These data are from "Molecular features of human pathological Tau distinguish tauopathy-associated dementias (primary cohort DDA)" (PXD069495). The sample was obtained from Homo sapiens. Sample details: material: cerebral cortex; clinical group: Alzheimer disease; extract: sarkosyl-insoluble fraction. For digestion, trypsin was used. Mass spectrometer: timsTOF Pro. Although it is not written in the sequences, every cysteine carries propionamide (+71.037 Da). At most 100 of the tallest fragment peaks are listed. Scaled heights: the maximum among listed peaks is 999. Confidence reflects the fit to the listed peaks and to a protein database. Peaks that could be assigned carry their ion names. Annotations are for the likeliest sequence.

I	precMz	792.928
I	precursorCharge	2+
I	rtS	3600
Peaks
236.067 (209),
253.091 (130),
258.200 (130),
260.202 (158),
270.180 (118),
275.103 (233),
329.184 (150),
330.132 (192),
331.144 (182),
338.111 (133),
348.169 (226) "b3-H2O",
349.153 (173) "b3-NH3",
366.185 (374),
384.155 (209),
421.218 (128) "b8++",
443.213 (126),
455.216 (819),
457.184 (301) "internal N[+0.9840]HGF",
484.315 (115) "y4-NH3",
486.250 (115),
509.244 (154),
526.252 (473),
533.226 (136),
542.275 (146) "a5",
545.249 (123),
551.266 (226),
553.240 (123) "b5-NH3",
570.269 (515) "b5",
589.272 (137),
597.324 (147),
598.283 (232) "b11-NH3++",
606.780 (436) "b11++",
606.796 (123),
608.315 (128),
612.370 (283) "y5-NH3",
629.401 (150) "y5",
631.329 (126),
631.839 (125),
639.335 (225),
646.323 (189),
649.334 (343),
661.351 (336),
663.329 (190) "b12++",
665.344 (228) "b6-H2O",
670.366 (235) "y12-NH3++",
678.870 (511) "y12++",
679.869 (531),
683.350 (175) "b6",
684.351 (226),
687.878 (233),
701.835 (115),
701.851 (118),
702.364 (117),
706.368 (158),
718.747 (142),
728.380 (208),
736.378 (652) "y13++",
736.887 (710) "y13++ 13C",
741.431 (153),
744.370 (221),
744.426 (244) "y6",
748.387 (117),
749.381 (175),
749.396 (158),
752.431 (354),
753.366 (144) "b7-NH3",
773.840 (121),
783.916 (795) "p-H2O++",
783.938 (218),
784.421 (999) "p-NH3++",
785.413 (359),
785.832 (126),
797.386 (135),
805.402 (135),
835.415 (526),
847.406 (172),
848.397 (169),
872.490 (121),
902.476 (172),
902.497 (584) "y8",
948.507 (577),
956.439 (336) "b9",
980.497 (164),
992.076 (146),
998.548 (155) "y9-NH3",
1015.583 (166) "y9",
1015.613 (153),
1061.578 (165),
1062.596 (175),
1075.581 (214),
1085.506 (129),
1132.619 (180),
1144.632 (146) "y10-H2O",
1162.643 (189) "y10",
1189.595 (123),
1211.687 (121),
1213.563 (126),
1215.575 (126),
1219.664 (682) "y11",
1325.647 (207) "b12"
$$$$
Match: IN[+0.9840]HGFLSADQQLIK [0.99]
Theoretical neutral mass: 1583.8308 Da; Backbone bonds with an ion: 10 of 13; Protein match: Collagen alpha-1(XXV) chain (COL25A1, Q9BXS0); Residues: 170-183; Taxon: Homo sapiens; Neutral mass: 1583.841 Da; Order not shown by the fragments: S7-A8, I13-K14